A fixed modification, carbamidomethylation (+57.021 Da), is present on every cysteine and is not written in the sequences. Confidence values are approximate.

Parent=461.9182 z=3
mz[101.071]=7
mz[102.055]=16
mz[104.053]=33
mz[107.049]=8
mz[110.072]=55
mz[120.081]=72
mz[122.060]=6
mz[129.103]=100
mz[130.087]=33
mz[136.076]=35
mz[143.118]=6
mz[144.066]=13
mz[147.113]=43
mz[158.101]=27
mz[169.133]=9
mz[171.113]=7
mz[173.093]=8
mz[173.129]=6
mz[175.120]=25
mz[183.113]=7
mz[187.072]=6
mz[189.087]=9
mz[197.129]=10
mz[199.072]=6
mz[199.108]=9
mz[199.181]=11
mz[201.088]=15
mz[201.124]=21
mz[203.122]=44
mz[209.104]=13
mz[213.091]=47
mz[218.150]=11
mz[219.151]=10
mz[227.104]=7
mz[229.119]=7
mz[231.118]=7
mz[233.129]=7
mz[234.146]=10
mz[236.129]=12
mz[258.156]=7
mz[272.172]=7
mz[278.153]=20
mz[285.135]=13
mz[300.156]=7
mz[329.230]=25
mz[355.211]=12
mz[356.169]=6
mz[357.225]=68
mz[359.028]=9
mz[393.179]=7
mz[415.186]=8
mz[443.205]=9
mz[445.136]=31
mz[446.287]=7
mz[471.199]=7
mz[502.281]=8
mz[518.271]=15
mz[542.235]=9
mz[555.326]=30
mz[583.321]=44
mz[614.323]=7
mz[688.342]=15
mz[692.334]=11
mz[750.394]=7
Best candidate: RTVPELGEFHAK 99%
Molecular formula: C62H98N18O18
Precursor error: +1.5 ppm
Share of listed intensity explained: 50%
Bonds covered: 9 of 11
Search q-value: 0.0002
Protein match: Trehalose-phosphatase (TPS2, P31688)
Protein's organism: Saccharomyces cerevisiae
Residues whose order the peaks leave open: P4-E5, G7-E8
Ions assigned: y1 = 147.113, y2 = 218.150, y3 = 355.211, y4 = 502.281, y6 = 688.342, y11++ = 614.323, b2 = 258.156, b3 = 357.225, b5 = 583.321, y1-H2O = 129.103, y1-NH3 = 130.087, y2-NH3 = 201.124, a3 = 329.230, a5 = 555.326, internal ELG = 300.156, internal GEFH = 471.199, imm E = 102.055, imm H = 110.072, imm F = 120.081

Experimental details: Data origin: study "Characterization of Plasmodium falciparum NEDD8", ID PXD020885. Sample from Saccharomyces cerevisiae. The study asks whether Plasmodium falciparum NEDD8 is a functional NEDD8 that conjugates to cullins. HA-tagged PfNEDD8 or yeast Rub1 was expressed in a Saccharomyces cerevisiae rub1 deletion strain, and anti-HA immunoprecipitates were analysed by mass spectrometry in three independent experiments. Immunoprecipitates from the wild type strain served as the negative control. The sample: strain: BY4741; material: anti-HA immunoprecipitate of cell lysate; genotype: rub1 deletion expressing HA-tagged P. falciparum NEDD8; treatment: anti-HA immunoprecipitation; medium: YPD; extract: in-gel tryptic digest. The proteins underwent trypsin digestion. Fragmentation: HCD; instrument: Q Exactive HF.